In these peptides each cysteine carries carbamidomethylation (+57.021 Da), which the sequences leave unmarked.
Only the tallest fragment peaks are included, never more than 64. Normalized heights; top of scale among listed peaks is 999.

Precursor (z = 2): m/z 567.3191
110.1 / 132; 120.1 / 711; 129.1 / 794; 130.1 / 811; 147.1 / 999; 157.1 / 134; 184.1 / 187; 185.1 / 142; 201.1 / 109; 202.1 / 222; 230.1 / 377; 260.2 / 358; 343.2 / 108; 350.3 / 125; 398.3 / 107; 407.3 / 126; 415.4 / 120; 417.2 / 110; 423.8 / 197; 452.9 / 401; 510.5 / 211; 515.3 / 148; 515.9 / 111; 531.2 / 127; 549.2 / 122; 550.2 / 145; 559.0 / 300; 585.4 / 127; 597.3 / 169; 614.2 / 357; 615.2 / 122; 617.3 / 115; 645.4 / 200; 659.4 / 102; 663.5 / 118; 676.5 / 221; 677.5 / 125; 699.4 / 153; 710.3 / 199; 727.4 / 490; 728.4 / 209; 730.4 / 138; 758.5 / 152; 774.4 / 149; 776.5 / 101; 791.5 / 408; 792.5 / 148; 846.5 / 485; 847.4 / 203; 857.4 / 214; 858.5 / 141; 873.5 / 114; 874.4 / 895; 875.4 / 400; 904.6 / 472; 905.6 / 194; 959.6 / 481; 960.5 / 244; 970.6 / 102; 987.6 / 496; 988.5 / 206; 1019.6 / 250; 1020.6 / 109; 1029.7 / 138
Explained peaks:
mz,ion
147.1,y1
874.4,b7
130.1,y1-NH3
129.1,y1-H2O
120.1,imm(F)
987.6,b8
727.4,b6
904.6,y7
791.5,y6
452.9,y7 2+
875.4,b7 isotope
230.1,b2
260.2,y2
614.2,b5
1019.6,y8
202.1,a2
676.5,y5
857.4,b7-NH3
510.5,y8 2+
728.4,b6 isotope
988.5,b8 isotope
710.3,b6-NH3
905.6,y7 isotope
597.3,b5-NH3
699.4,a6
792.5,y6 isotope
858.5,b7-NH3 isotope
407.3,y3
677.5,y5 isotope
615.2,b5 isotope
1020.6,y8 isotope
343.2,b3
970.6,b8-NH3
Call: NDLDRLFLK (firm)
Modifications: none | Error: -0.4 ppm | Intensity explained: 68% | Protein match: Cytoskeleton-associated protein 4 (Ckap4, Q8BMK4) | Organism: Mus musculus

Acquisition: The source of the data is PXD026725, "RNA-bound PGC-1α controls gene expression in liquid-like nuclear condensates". This one is from Mus musculus. enzyme=trypsin. The fragment scans are low resolution (about ±0.5 m/z).